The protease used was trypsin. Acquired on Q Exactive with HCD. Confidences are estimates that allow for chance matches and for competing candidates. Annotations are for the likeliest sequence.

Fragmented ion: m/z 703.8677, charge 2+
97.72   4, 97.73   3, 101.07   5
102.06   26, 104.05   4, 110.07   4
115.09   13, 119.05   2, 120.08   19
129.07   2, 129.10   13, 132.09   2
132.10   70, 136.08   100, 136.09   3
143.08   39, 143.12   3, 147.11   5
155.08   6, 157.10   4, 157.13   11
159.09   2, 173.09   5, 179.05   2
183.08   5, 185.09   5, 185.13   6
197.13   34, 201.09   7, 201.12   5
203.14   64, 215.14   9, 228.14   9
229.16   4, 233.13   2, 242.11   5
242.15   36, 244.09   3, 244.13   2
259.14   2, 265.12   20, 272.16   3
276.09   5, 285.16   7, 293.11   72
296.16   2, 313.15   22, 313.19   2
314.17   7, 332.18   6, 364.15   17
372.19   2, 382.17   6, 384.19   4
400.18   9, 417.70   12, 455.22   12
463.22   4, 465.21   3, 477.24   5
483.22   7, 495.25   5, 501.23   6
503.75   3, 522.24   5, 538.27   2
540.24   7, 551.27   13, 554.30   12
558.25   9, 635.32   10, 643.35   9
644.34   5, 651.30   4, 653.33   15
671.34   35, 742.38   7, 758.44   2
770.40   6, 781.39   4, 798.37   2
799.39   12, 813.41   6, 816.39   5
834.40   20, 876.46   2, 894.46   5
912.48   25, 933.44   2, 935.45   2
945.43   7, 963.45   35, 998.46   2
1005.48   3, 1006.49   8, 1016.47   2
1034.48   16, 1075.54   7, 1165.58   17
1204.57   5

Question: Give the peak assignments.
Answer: 132.10 (y1 +L) | 203.14 (y2 +A) | 332.18 (y3 +E) | 495.25 (y4 +Y) | 1165.58 (y12) | 143.08 (b2 +AA) | 242.15 (b3 +V) | 554.30 (b7) | 742.38 (b9 +ST) | 799.39 (b10 +G) | 912.48 (b11 +I) | 1075.54 (b12 +Y) | 185.13 (y2-H2O) | 314.17 (y3-H2O) | 477.24 (y4-H2O) | 781.39 (b10-H2O) | 894.46 (b11-H2O) | 115.09 (a2) | 242.11 (internal PSG) | 272.16 (internal TGI) | 313.15 (internal PSGA) | 364.15 (internal YEA) | 400.18 (internal PSGAS) | 463.22 (internal GIYE) | 501.23 (internal PSGAST) | 102.06 (immonium E) | 136.08 (immonium Y)

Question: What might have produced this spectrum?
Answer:
* AAVPSGASTGIYEAL, probability 0.99

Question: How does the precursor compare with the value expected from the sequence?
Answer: A theoretical m/z of 703.8617 puts the error at +8.5 ppm.

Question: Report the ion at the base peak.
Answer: Ion immonium Y is the peak at m/z 136.08: the immonium ion of tyrosine.

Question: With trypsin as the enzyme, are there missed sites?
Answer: None present.

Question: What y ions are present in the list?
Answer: y1, y2, y3, y4 and y12.